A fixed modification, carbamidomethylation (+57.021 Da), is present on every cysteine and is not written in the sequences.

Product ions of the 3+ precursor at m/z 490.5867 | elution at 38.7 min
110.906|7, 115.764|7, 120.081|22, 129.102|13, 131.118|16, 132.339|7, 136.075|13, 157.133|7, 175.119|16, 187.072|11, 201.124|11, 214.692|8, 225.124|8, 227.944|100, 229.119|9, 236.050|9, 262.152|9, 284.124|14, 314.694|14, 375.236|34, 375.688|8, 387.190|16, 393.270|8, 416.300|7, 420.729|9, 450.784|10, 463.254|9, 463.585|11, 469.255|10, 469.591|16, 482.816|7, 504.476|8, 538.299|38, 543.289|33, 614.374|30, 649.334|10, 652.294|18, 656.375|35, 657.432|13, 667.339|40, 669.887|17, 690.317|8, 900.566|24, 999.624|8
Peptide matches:
  LSRADLM(+15.99)EYLSR	very strong
Modifications: oxidation on M7
Chemical formula: C62H104N18O21S
Bonds covered: 8 of 11
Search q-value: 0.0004
From protein: Cytochrome b-c1 complex subunit 1, mitochondrial (LOC101719627, G5AVL7)
Protein positions: 211-222
Neutral mass: 1468.738 Da
Assignments: 136.075 -> imm Y, 175.119 -> y1, 201.124 -> b2, 262.152 -> y2, 375.236 -> y3, 469.255 -> p-CH4SO 3+, 469.591 -> p-CH4SO 3+ isotope, 538.299 -> y4, 543.289 -> b5, 649.334 -> y5-H2O, 656.375 -> b6, 667.339 -> y5

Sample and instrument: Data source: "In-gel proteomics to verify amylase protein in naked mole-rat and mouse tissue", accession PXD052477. Species in the dataset: Mus musculus and Heterocephalus glaber. Experimental condition: extract: in-gel tryptic digest. Digestion enzyme: trypsin. Instrument = Orbitrap Exploris 480; fragmentation = HCD.